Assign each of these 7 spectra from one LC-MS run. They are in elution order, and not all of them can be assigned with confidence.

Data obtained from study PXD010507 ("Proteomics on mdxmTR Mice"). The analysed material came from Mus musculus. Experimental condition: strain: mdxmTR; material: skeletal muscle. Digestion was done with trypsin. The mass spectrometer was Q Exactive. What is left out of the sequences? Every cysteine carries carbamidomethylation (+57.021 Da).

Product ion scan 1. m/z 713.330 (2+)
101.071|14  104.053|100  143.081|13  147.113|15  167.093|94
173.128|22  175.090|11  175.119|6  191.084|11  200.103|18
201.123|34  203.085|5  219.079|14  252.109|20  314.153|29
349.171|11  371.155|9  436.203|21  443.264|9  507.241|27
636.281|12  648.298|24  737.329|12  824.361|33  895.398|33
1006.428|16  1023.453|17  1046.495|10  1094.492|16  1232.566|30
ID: LSMAQASTEASSDK (99%)
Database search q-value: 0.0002
Protein: Protein-arginine deiminase type-2 (Padi2, Q08642)
Residues: 87-100
Protein's organism: Mus musculus
Observed mass: 1424.645 Da
Residues whose order the peaks leave open: L1-S2, S12-D13
Assignments:
  147.113 y1
  349.171 y3
  436.203 y4
  507.241 y5
  636.281 y6
  737.329 y7
  824.361 y8
  895.398 y9
  1023.453 y10
  1094.492 y11
  201.123 b2
  1006.428 y10-NH3
  314.153 b3-H2O
  173.128 a2
  175.090 int(MA-CO)
  191.084 int(SM-CO)
  200.103 int(AQ)
  203.085 int(MA)
  219.079 int(SM)
  101.071 imm(Q)
  104.053 imm(M)

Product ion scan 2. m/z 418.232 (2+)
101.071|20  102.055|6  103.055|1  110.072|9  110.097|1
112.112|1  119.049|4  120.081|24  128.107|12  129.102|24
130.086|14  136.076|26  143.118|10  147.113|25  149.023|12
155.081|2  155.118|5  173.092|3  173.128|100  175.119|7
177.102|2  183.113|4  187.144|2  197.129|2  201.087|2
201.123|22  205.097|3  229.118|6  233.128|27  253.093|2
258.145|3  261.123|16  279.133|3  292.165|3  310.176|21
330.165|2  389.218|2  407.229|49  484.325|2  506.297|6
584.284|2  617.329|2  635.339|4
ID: TVEVPYK (99%)
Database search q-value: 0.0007
Protein: GMP reductase 1 (Gmpr, Q9DCZ1)
Residues: 292-298
Protein's organism: Mus musculus
Observed mass: 834.449 Da
Residues whose order the peaks leave open: T1-V2
Assignments:
  147.113 y1
  310.176 y2
  407.229 y3
  506.297 y4
  635.339 y5
  201.123 b2
  330.165 b3
  129.102 y1-H2O
  130.086 y1-NH3
  292.165 y2-H2O
  389.218 y3-H2O
  617.329 y5-H2O
  183.113 b2-H2O
  173.128 a2
  197.129 int(VP)
  229.118 int(VE)
  233.128 int(PY-CO)
  261.123 int(PY)
  102.055 imm(E)
  136.076 imm(Y)

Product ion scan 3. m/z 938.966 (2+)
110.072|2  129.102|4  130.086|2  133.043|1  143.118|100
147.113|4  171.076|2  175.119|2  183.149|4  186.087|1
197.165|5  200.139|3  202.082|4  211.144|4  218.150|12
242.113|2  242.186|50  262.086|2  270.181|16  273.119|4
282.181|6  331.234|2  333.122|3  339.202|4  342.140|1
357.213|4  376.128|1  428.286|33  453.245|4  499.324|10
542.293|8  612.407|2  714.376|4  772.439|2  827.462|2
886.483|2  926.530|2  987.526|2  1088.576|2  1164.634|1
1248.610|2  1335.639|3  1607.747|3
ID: unknown
Observed mass: 1875.917 Da

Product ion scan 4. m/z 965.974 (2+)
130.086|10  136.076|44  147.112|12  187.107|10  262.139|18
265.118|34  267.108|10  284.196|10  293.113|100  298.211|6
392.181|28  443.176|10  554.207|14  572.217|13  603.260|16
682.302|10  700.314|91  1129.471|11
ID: YEVLALLYHEPPEDDK (90%)
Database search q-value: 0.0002
Protein: Calsequestrin-1 (Casq1, O09165)
Residues: 64-79
Protein's organism: Mus musculus
Observed mass: 1929.933 Da
Residues whose order the peaks leave open: Y1-E2, L4-L7, Y8-E10, P12-D14
Assignments:
  147.112 y1
  262.139 y2
  603.260 y5
  700.314 y6
  1129.471 y9
  293.113 b2
  392.181 b3
  130.086 y1-NH3
  682.302 y6-H2O
  265.118 a2
  267.108 int(HE)
  284.196 int(VLA)
  298.211 int(LAL)
  554.207 int(PPEDD)
  136.076 imm(Y)

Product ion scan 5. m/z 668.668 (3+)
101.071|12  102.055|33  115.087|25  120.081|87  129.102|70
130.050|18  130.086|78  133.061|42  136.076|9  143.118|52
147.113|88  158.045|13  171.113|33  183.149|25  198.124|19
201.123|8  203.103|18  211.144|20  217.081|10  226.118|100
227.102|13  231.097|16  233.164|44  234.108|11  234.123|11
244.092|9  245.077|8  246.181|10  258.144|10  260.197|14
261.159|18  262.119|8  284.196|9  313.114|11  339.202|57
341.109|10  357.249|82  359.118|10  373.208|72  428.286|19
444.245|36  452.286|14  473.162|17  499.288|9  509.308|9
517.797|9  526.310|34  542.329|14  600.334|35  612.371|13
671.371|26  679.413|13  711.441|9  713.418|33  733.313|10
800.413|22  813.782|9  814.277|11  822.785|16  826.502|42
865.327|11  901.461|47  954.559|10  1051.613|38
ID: no confident match
Observed mass: 2002.982 Da

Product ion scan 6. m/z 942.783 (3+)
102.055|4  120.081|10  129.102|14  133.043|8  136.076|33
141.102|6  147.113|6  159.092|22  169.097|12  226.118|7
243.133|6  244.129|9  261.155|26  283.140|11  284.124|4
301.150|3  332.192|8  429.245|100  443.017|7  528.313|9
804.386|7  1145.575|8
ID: IGAGGIDGYLVEYCLEGSEEWVPANK (90%)
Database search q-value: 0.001
Protein: Myosin-binding protein C, fast-type (Mybpc2, Q5XKE0)
Residues: 758-783
Protein's organism: Mus musculus
Observed mass: 2825.327 Da
Residues whose order the peaks leave open: I1-Y9, L10-E12, Y13-W21
Assignments:
  147.113 y1
  261.155 y2
  332.192 y3
  429.245 y4
  528.313 y5
  804.386 b9
  1145.575 b12
  129.102 y1-H2O
  244.129 y2-NH3
  141.102 int(PA-CO)
  169.097 int(PA)
  243.133 int(LE)
  283.140 int(PAN)
  102.055 imm(E)
  133.043 imm(C(cam))
  136.076 imm(Y)
  159.092 imm(W)

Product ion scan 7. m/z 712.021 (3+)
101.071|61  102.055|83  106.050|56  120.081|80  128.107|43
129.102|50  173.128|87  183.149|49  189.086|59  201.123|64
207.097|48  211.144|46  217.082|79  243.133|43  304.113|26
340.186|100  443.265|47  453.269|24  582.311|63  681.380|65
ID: unassigned
Observed mass: 2133.041 Da